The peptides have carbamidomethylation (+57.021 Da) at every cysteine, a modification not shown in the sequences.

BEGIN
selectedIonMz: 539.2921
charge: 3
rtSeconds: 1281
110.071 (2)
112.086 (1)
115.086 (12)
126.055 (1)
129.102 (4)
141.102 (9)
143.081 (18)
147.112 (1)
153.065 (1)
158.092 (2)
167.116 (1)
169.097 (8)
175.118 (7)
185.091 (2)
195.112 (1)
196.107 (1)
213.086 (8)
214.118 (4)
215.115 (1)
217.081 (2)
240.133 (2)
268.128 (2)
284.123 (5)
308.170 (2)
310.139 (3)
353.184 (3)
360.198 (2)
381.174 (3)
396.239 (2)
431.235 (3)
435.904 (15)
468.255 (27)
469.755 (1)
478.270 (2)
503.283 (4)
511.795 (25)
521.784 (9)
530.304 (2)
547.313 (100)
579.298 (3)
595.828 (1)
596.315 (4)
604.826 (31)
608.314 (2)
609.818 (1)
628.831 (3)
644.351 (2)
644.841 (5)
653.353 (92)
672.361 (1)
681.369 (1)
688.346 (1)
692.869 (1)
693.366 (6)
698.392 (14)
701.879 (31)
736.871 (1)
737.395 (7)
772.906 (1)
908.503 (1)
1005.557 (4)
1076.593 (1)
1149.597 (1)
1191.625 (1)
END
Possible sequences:
1. AAAPPDAPARPAVAGAGR - 99%
Modified residues: none; Molecular formula: C69H114N24O21; Precursor error: -2.8 ppm; Neutral mass: 1614.854 Da; Order taken from the database: P8-R10, P11-A12, G15-A16
Labelled peaks:
imm(R-NH3) 112.086
a(2) 115.086
int(AP-CO) 141.102
b(2) 143.081
y(1)-NH3 158.092
int(PP-CO) 167.116
int(AP) 169.097
y(1) 175.118
int(PD-CO) 185.091
int(PP) 195.112
b(3)-H2O 196.107
int(PD) 213.086
b(3) 214.118
y(2)-NH3 215.115
int(AAP) 240.133
int(PDA) 284.123
int(PPD) 310.139
y(4) 360.198
int(APPD) 381.174
y(5) 431.235
y(15)^3+ 468.255
y(11)-NH3^2+ 503.283
y(11)^2+ 511.795
y(6) 530.304
y(12)^2+ 547.313
y(13)-NH3^2+ 596.315
y(13)^2+ 604.826
int(PDAPAR) 608.314
y(14)-H2O^2+ 644.351
y(14)-NH3^2+ 644.841
y(14)^2+ 653.353
y(8)-NH3 681.369
b(16)^2+ 692.869
y(15)-NH3^2+ 693.366
y(8) 698.392
y(15)^2+ 701.879
y(16)^2+ 737.395
y(10)-NH3 908.503
y(11)-NH3 1005.557
y(12)-NH3 1076.593
y(13)-NH3 1191.625

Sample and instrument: The sample: run type: standard. The experiment used HCD for fragmentation. Material: synthetic peptides.